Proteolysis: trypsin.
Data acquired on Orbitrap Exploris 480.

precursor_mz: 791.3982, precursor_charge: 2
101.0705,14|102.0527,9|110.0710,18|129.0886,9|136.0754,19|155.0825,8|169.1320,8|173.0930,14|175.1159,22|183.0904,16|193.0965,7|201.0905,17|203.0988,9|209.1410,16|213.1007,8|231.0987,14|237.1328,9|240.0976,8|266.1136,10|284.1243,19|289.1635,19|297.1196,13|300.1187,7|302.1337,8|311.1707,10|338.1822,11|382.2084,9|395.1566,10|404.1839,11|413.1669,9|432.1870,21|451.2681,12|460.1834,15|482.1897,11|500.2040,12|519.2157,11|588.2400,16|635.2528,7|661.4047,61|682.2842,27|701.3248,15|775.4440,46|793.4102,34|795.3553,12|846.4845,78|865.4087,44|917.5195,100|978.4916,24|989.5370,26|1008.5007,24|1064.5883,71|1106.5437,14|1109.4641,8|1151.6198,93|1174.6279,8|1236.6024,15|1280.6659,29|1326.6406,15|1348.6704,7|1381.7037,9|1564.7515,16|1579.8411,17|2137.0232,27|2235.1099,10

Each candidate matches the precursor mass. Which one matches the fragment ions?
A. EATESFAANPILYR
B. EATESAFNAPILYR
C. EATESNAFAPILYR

Choice A, EATESFAANPILYR.

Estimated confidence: 99%
Fragment assignments: 917.5195 -> y8; 1151.6198 -> y10; 846.4845 -> y7; 1064.5883 -> y9; 661.4047 -> y5; 775.4440 -> y6; 1280.6659 -> y11; 175.1159 -> y1; 284.1243 -> b3-H2O; 136.0754 -> imm Y; 201.0905 -> b2; 231.0987 -> internal TE; 173.0930 -> a2; 500.2040 -> b5-H2O; 451.2681 -> y3; 338.1822 -> y2; 1381.7037 -> y12; 413.1669 -> b4-H2O; 302.1337 -> b3